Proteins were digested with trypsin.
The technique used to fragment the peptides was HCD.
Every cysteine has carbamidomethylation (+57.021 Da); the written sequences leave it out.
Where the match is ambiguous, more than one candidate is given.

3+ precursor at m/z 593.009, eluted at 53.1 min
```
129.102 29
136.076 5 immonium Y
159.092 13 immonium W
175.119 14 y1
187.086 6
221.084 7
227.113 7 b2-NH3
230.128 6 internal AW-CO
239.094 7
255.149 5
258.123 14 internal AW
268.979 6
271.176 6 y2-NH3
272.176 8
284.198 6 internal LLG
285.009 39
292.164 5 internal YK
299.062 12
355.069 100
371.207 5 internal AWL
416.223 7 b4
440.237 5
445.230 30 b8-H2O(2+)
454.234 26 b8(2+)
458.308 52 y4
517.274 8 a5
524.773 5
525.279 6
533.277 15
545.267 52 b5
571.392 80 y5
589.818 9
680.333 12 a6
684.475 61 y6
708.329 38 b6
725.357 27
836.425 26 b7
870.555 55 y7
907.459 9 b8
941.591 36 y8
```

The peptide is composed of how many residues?
Peptide length = 15 residues.

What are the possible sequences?
1. SRTAEYKAWLLGLLR (high)

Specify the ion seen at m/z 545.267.
m/z 545.267 represents b5, namely the first 5 residues (SRTAE), charge 1+.